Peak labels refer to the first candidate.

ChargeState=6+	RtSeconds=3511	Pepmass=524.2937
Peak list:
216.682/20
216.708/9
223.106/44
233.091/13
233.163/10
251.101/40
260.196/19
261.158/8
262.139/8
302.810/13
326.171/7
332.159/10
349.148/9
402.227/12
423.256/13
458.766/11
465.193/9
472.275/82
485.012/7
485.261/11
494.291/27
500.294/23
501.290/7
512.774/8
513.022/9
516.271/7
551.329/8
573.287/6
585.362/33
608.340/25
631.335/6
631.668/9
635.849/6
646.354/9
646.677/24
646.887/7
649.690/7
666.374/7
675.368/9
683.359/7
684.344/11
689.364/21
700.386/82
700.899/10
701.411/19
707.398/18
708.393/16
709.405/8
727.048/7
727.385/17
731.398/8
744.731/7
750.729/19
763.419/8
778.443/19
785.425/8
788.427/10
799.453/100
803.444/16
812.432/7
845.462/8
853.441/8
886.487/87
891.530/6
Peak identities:
- 260.20: y2
- 423.26: y3
- 494.29: y4
- 608.34: y5
- 707.40: y6
- 778.44: y7
- 891.53: y8
- 750.73: b19³⁺
- 788.43: b20³⁺
Candidate peptides:
  ALEVIRPAHILQEKEEQHQLAVNAYLK (0.90)
Modifications: none; Molecular formula: C141H230N40O41; Mass error: +1.4 ppm; Explained intensity: 14%; Residues whose order the peaks leave open: A1-Q19, L26-K27
Probably mixed in: YSVDIPLDK (2+), giving b2 251.10, y2 262.14, b4 465.19, y4 472.28, y6 700.39, y7 799.45, y8 886.49

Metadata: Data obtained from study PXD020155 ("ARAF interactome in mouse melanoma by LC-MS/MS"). The sample material stems from Mus musculus. Recorded for this sample: strain: NRAS-mutated mouse melanoma cells; material: cultured melanoma cells; medium: HAM F-12 with 10% fetal bovine serum; extract: anti-ARAF immunoprecipitation, on-bead tryptic digest. Enzymatic digestion was performed using trypsin. Instrument used: Q Exactive HF-X. Fragmentation used: HCD.